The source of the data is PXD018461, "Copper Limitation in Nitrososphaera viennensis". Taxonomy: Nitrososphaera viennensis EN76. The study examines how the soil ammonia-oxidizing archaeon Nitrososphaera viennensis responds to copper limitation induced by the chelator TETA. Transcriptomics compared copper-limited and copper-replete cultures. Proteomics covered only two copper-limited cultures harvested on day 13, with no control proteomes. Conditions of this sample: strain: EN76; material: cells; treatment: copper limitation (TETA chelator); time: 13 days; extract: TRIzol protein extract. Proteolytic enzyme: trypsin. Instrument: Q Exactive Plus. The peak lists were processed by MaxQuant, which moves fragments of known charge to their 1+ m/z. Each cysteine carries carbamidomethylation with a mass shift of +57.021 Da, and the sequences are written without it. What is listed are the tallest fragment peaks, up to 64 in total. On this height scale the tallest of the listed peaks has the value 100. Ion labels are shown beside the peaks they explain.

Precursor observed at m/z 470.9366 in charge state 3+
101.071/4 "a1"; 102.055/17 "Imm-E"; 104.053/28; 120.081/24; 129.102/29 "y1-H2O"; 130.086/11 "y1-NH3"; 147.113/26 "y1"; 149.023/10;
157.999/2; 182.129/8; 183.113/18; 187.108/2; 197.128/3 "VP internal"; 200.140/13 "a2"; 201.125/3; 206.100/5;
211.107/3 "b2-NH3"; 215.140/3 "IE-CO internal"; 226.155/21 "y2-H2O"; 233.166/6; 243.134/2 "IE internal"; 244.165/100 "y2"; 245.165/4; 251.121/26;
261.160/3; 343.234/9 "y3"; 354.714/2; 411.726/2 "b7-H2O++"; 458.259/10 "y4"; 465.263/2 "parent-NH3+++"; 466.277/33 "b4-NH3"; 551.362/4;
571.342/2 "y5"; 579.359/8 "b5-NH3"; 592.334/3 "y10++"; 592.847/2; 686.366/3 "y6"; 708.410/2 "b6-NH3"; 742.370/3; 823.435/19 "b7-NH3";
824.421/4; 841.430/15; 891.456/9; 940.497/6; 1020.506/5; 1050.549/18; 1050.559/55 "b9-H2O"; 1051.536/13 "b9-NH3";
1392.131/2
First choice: QVVRIEDIDVPK
Reliability: very high
Theoretical neutral mass: 1409.7878 Da
Precursor error: +0.1 ppm
Intensity explained: 65%
Backbone bonds with an ion: 7 of 11
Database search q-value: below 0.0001
Measured neutral mass: 1409.788 Da
Order taken from the database: Q1-V2, V3-E6